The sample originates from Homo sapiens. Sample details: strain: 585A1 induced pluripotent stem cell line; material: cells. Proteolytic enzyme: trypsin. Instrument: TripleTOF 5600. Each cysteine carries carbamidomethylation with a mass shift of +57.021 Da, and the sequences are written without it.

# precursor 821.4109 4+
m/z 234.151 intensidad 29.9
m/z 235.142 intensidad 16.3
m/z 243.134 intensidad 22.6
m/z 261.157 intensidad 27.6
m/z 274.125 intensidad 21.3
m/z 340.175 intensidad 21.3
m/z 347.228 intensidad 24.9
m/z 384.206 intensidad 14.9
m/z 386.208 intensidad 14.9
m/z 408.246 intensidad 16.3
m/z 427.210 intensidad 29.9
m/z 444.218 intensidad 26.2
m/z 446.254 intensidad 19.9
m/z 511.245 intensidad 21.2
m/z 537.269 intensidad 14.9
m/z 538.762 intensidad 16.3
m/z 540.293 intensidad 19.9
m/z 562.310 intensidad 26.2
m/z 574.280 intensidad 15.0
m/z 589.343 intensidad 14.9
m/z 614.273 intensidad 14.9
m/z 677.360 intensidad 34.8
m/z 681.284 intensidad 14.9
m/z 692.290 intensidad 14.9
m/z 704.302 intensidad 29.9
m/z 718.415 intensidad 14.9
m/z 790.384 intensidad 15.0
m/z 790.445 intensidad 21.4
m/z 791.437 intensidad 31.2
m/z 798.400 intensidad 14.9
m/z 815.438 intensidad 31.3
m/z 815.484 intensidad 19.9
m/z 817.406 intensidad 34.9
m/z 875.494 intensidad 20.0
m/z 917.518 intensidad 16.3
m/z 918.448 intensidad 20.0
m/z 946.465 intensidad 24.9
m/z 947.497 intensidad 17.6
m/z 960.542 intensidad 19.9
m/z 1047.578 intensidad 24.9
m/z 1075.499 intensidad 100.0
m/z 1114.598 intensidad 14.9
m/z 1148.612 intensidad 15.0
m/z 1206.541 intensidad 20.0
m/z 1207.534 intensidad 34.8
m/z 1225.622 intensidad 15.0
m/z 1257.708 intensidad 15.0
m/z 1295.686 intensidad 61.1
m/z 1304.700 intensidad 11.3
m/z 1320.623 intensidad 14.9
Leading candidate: KTTDEELEEMLESGNPAIFTSGIIDSQISK - 90%
Modified residues: none | Formula: C140H228N34O54S | Precursor error: +8.6 ppm | Cleavages seen: 12 of 29 | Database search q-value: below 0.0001 | Protein: Syntaxin-3 (STX3, Q13277) | Measured neutral mass: 3281.614 Da | Stretches of unproven order: K1-E6, L11-I18, G22-I23, S26-Q27, I28-K30
Fragment matches: 347.228 = y3; 562.310 = y5; 677.360 = y6; 790.445 = y7; 960.542 = y9; 1047.578 = y10; 1148.612 = y11; 1295.686 = y12; 704.302 = b6; 817.406 = b7; 1075.499 = b9; 1206.541 = b10